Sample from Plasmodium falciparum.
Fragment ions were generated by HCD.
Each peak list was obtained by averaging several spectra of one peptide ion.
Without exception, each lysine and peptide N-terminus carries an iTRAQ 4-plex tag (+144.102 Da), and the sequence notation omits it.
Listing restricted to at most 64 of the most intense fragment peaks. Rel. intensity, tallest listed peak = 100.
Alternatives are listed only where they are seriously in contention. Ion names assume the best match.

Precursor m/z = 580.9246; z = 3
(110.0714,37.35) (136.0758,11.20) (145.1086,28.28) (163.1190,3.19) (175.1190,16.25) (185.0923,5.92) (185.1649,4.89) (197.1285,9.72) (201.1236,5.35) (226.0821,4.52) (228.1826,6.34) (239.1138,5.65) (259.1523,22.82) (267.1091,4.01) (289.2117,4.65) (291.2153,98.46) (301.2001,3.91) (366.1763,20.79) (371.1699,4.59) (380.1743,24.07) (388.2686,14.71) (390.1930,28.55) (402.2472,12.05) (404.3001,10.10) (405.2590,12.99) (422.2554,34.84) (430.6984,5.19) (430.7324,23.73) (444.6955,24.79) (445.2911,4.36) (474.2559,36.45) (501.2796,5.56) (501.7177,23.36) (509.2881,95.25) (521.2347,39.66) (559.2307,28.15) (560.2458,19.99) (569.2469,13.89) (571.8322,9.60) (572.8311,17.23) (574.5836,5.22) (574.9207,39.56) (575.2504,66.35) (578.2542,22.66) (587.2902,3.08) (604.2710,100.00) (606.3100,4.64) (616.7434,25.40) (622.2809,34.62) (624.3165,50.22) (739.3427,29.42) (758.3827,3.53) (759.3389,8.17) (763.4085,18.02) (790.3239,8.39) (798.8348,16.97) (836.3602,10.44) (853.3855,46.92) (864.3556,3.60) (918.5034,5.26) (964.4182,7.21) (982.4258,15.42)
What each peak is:
604.2710  b4-18
291.2153  y1
509.2881  y3
575.2504  precursor-17^3
624.3165  y4
853.3855  y6
521.2347  b3
574.9207  precursor-18^3
110.0714  immonium H
422.2554  y2
622.2809  b4
739.3427  y5
390.1930  b2
145.1086  tag ion
559.2307  b8^2
616.7434  b9^2
444.6955  b6^2
380.1743  b5^2
501.7177  b7^2
259.1523  b1
560.2458  y8^2
982.4258  y7
836.3602  y6-17
759.3389  b5
964.4182  y7-18
239.1138  internal TH
606.3100  y4-18
371.1699  b5-18^2
267.1091  internal HE
Rank 1: NMMTHENDDSMK
Estimated probability: 0.99
Calculated monoisotopic mass: 1739.7521 Da